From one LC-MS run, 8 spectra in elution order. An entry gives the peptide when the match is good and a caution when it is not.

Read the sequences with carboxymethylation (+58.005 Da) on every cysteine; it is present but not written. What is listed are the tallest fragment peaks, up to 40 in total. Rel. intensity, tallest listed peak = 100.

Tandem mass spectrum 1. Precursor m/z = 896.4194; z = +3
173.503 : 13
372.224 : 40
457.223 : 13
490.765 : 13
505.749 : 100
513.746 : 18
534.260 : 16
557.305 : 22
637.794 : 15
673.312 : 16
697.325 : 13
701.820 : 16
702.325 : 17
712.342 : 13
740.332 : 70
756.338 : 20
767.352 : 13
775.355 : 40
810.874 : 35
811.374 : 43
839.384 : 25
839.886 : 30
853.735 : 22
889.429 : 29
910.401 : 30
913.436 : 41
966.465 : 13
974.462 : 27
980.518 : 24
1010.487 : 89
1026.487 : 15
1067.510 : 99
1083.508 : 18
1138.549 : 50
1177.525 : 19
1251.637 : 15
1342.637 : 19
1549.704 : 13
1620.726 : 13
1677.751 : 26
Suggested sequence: GTLQCEASAVPSAEFQWYKDDKR (60%) / another sequence or form (40%)
Neutral mass: 2686.236 Da
Fragment ions: 505.749 y7^2; 1010.487 y7; 1138.549 y8; 1549.704 b15; 1677.751 b16

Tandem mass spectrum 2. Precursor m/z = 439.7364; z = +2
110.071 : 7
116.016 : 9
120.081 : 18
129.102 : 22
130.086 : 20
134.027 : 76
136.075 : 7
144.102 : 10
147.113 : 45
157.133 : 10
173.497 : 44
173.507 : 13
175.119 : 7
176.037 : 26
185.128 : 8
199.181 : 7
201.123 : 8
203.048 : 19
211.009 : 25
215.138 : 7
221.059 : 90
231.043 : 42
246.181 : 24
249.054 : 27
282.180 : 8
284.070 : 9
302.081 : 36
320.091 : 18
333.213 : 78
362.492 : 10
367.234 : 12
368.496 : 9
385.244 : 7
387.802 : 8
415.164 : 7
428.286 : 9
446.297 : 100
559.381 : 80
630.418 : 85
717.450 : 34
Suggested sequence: CSALLSVK (99%)
Modifications: only the fixed ones
Theoretical neutral mass: 877.4579 Da
Neutral mass: 877.458 Da
Stretches of unproven order: none
Fragment ions: 129.102 y1-H2O; 130.086 y1-NH3; 134.027 a1; 147.113 y1; 157.133 AL-CO internal; 185.128 AL internal; 201.123 LS internal; 215.138 y4-NH3^2; 221.059 a2; 231.043 b2-H2O; 246.181 y2; 249.054 b2; 302.081 b3-H2O; 320.091 b3; 333.213 y3; 385.244 SALL internal; 415.164 b4-H2O; 428.286 y4-H2O; 446.297 y4; 559.381 y5; 630.418 y6; 717.450 y7

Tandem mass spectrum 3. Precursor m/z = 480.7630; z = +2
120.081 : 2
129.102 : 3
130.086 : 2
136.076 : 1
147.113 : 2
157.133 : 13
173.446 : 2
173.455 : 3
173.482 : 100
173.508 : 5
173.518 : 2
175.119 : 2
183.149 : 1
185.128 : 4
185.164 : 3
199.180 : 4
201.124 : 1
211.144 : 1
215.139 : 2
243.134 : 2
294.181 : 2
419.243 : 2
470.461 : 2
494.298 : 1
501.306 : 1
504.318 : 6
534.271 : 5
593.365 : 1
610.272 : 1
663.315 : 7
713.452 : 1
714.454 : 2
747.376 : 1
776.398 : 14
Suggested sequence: AILEDMLR (99%)
Modifications: none
Theoretical neutral mass: 959.5110 Da
Neutral mass: 959.511 Da
Stretches of unproven order: A1-I2, M6-L7
Fragment ions: 157.133 a2; 175.119 y1; 185.128 b2; 419.243 y3; 534.271 y4; 663.315 y5; 776.398 y6
Likely also present: KTVTAMDVVYALK [z=3] - 147.113 y1; 494.298 y4; 501.306 b5; 593.365 y5; 747.376 b7

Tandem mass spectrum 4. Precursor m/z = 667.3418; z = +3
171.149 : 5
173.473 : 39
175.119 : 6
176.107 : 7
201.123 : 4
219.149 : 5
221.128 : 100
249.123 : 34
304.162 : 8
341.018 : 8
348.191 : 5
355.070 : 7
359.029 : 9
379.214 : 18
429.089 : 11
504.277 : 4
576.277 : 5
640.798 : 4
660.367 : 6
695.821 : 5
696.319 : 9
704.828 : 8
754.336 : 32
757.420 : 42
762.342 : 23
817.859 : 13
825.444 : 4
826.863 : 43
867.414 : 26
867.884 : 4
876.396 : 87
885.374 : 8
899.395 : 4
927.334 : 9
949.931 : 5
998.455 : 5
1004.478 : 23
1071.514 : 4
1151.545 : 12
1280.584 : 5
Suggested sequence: VVGQVNVEMDATPGVDLTR (90%)
Modifications: none
Theoretical neutral mass: 1999.0044 Da
Neutral mass: 1999.004 Da
Stretches of unproven order: V1-E8, M9-D10, A11-T12, G14-V15, D16-T18
Fragment ions: 171.149 a2; 175.119 y1; 379.214 y7^2; 504.277 y4; 660.367 y6; 757.420 y7; 825.444 b8; 1071.514 b10

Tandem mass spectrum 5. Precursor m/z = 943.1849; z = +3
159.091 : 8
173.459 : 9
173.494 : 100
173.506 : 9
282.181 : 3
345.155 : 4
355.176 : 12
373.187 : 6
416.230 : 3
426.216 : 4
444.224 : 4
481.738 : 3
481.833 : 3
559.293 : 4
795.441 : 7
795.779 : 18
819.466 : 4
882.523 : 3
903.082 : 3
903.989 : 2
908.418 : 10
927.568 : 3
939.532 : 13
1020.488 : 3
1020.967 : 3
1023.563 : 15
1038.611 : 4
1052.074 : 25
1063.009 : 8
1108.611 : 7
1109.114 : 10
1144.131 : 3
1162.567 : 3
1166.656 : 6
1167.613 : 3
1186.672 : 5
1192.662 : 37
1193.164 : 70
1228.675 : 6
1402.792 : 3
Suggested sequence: VSWAPALGPAAALGYHVQVGPLLGGAAQR (90%)
Modifications: none
Theoretical neutral mass: 2826.5293 Da
Neutral mass: 2826.533 Da
Stretches of unproven order: V1-W3, P9-A11, A12-Y15, H16-V17, P21-L23, G24-R29
Fragment ions: 159.091 Imm-W; 282.181 PAL internal; 345.155 SWA internal; 355.176 b3-H2O; 373.187 b3; 416.230 a4; 426.216 b4-H2O; 444.224 b4; 559.293 y6; 882.523 y9; 903.989 y18^2; 939.532 y10; 1023.563 y21^2; 1038.611 y11; 1052.074 y22^2; 1108.611 y23^2; 1109.114 y23^2+i; 1144.131 y24^2; 1166.656 y12; 1192.662 y25^2; 1193.164 y25^2+i; 1402.792 y14

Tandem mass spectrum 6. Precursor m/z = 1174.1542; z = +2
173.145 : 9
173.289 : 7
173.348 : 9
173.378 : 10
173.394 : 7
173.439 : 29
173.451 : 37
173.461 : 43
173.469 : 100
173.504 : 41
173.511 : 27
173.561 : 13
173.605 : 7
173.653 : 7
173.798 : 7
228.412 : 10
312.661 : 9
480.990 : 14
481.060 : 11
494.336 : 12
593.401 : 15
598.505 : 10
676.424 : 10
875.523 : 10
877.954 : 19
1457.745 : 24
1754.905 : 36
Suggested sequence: LGVPLLPLSPEVYLGAAEAPGAGR (60%) / another sequence or form (40%)
Neutral mass: 2346.294 Da
Fragment ions: 593.401 b6; 877.954 y18^2; 1457.745 y15; 1754.905 y18

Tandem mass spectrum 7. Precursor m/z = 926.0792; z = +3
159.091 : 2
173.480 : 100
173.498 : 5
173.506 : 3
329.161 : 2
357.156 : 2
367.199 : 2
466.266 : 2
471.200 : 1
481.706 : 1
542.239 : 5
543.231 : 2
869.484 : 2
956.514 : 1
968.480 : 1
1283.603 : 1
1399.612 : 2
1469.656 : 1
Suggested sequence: [+42.0106]-AGWNAYIDNLM[+15.9949]ADGTCQDAAIVGYK (90%)
Modifications: acetylation on the N-terminus and oxidation on M11
Theoretical neutral mass: 2775.2156 Da
Neutral mass: 2775.216 Da
Stretches of unproven order: A1-W3, Y6-M11, A12-D13, G14-I21, G23-K25
Fragment ions: 159.091 Imm-W; 329.161 a3; 357.156 b3; 367.199 y3; 466.266 y4; 471.200 b4; 542.239 b5; 1283.603 y12; 1469.656 y14

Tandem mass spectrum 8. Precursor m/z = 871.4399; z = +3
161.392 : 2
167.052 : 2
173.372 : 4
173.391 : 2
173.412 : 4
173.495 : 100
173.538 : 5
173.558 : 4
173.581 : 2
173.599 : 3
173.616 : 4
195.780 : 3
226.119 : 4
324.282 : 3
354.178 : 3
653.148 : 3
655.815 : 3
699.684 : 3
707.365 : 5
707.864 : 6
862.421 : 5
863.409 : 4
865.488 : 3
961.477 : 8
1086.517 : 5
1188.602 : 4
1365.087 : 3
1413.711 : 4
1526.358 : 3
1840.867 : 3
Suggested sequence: EALAQCVLAEIPQQVVGYFNAYK (60%) / another sequence or form (40%)
Neutral mass: 2611.298 Da
Fragment ions: 707.365 y12^2; 707.864 y12^2+i; 862.421 y7; 961.477 y8; 1086.517 b10; 1188.602 y10; 1413.711 y12

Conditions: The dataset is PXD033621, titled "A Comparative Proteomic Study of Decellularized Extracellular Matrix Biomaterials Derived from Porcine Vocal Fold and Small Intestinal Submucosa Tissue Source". Sampled organism(s): Sus scrofa. Conditions of this sample: material: vocal fold; treatment: decellularized. The digesting enzyme was trypsin. Spectra from Orbitrap Fusion.